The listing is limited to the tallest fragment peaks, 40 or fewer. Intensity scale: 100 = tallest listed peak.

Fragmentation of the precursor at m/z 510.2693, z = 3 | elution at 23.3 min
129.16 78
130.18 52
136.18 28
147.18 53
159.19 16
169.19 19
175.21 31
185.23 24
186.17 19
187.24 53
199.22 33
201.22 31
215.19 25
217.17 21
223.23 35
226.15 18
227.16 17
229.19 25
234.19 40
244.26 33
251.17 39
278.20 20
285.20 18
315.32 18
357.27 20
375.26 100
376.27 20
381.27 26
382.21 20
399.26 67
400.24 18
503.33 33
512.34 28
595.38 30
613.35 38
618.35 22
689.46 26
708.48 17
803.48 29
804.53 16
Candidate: NFHITINADKPMK (prob. 0.99)
Mods: none
Chemical formula: C68H109N19O19S
Monoisotopic mass: 1527.7868 Da
Mass error: -0.5 ppm
Precursor neutral mass: 1527.786 Da
Order taken from the database: N1-H3
Interpreted peaks: y1 147.18, y2 278.20, y3 375.26, y4 503.33, y5 618.35, y6 689.46, y7 803.48, b3 399.26, b4 512.34, b5 613.35, y1-18 129.16, y3-18 357.27, b3-18 381.27, b5-18 595.38, a2 234.19, y3 M+1 376.27, b3 M+1 400.24, y7 M+1 804.53

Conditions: The sample under study is from Apis mellifera. The sample: material: hemocytes; extract: cell-surface tryptic shaving peptides. The digesting enzyme was trypsin. These are HCD spectra acquired on Orbitrap Exploris 240. Fragments were measured at unit resolution, so match them within 0.5 m/z.